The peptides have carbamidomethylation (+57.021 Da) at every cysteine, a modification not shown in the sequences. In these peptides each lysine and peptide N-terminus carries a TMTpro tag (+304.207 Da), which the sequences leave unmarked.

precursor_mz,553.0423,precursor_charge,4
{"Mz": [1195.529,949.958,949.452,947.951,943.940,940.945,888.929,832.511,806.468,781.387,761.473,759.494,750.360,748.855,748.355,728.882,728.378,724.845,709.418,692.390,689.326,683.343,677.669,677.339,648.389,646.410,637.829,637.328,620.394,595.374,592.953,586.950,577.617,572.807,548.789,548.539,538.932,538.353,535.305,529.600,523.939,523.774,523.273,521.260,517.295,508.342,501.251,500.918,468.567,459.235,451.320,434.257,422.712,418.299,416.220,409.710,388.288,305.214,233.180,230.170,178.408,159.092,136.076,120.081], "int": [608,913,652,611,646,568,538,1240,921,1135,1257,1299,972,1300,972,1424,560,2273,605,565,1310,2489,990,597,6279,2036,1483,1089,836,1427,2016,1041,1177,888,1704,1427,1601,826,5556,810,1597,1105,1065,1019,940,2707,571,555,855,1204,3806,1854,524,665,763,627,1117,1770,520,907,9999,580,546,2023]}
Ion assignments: y1 = 451.320, y2 = 538.353, y3 = 595.374, y4 = 709.418, y5 = 806.468, y9++ = 689.326, y10++ = 724.845, y11++ = 781.387, b1 = 434.257, b2 = 535.305, b3 = 648.389, b4 = 761.473, b5 = 832.511, y4-NH3 = 692.390, b2-H2O = 517.295, a3 = 620.394, precursor-H2O++++ = 548.539, precursor-NH3++++ = 548.789, F immonium = 120.081, W immonium = 159.092, tag ion = 305.214
Candidates, best first: {"ETIIAFAWEPNGSK and a calcium ion in place of two protons (+37.947 Da), position not fixed by the fragments": "90%"}
From protein: Eukaryotic translation initiation factor 3 subunit B (EIF3B, P55884)
Organism: Homo sapiens

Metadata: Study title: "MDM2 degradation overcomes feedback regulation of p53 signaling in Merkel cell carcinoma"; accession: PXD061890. The analysed material came from Homo sapiens. Proteins were cut into peptides with trypsin. Measured on Orbitrap Fusion Lumos (HCD).